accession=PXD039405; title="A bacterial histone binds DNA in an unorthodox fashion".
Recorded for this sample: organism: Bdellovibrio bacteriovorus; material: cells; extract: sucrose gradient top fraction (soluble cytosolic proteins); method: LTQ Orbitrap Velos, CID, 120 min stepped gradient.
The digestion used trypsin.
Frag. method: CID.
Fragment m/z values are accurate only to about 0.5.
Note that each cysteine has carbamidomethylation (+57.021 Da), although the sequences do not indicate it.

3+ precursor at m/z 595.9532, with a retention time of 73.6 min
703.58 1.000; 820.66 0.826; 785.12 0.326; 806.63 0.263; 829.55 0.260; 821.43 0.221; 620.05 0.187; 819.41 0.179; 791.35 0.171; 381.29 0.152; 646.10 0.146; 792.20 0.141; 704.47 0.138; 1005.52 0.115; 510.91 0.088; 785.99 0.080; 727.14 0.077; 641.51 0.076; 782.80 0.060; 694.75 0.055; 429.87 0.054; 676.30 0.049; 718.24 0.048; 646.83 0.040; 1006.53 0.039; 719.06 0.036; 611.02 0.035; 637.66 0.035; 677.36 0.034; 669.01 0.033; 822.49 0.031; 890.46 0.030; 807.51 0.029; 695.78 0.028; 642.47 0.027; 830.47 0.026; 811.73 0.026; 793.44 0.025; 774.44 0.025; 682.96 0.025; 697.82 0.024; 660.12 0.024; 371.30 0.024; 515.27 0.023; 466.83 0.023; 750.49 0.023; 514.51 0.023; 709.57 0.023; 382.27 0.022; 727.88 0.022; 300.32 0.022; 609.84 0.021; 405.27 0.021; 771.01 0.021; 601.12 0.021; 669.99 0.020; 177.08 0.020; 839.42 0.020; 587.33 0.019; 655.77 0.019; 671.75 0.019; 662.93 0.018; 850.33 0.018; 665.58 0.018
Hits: {"GFEVDRDSLRDDYAK": 0.99}
Modified residues: none
Precursor error: +2.7 ppm
Bond coverage: 8 of 14
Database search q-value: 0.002
Protein match: DNA-directed RNA polymerase subunit alpha (rpoA, Q6MJ36)
Residues: 17-31
Taxon: Bdellovibrio bacteriovorus
Neutral mass: 1784.838 Da
Order not fixed by the main ion series: G1-F2, V4-D5, R6-D7, S8-D11
Marked peaks:
381.29  y3
620.05  y10²⁺
727.14  y12²⁺
791.35  y13²⁺
819.41  b7
646.10  b11²⁺
703.58  b12²⁺
785.12  b13²⁺
820.66  b14²⁺
382.27  y3 M+1